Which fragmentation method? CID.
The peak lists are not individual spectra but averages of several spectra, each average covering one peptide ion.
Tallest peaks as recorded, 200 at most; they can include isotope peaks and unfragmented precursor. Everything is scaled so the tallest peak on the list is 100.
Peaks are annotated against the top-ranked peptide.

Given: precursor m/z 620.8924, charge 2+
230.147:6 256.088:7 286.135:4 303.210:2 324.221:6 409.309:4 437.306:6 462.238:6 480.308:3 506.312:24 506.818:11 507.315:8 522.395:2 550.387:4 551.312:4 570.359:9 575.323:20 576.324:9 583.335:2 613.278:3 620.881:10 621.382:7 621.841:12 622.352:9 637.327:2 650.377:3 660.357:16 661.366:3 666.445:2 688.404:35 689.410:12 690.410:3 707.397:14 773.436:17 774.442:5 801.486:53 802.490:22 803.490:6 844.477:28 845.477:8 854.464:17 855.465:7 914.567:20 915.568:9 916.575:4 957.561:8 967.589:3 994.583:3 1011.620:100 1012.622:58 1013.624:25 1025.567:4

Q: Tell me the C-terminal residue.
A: Arginine, written R.

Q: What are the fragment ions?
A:
462.238 → y(3)
575.323 → y(4)
688.404 → y(5)
801.486 → y(6)
914.567 → y(7)
1011.620 → y(8)
506.312 → y(8)^2
570.359 → y(9)^2
230.147 → b(2)
666.445 → b(6)
620.881 → precursor^2
324.221 → int PLL
437.306 → int PLLL
550.387 → int PLLLL
506.818 → y(8)^2 13C
507.315 → y(8)^2 13C2
576.324 → y(4) 13C
621.382 → precursor^2 13C
689.410 → y(5) 13C
690.410 → y(5) 13C2
802.490 → y(6) 13C
803.490 → y(6) 13C2
915.568 → y(7) 13C
916.575 → y(7) 13C2
1012.622 → y(8) 13C
1013.624 → y(8) 13C2

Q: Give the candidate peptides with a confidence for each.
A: TKPLLLLTWR, probability 99%